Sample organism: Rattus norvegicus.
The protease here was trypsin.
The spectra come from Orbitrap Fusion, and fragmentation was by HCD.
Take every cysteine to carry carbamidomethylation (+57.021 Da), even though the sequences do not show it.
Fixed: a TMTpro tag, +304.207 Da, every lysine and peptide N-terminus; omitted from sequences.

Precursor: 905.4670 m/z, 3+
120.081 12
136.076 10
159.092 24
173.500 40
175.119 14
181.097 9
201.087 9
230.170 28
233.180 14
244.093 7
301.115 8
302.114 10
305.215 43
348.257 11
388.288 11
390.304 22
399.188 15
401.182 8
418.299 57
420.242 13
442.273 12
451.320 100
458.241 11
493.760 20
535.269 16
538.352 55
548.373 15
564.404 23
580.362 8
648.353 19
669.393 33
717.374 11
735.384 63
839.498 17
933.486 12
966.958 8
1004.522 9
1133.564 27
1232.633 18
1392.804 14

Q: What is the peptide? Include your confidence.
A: DDLSPTAEVWDVDQGLMSK (prob. 0.99)

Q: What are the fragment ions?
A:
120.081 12 n/a
136.076 10 n/a
159.092 24 imm(W)
173.500 40 n/a
175.119 14 n/a
181.097 9 n/a
201.087 9 internal AE
230.170 28 n/a
233.180 14 n/a
244.093 7 internal DQ
301.115 8 internal DQG
302.114 10 internal WD
305.215 43 tag ion
348.257 11 n/a
388.288 11 n/a
390.304 22 n/a
399.188 15 internal PTAE
401.182 8 internal VWD
418.299 57 n/a
420.242 13 b1
442.273 12 n/a
451.320 100 y1
458.241 11 n/a
493.760 20 n/a
535.269 16 b2
538.352 55 y2
548.373 15 n/a
564.404 23 n/a
580.362 8 n/a
648.353 19 b3
669.393 33 y3
717.374 11 b4-H2O
735.384 63 b4
839.498 17 y5
933.486 12 b6
966.958 8 n/a
1004.522 9 b7
1133.564 27 b8
1232.633 18 b9
1392.804 14 n/a

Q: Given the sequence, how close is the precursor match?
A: We calculate m/z 905.4661, so the error is +0.9 ppm.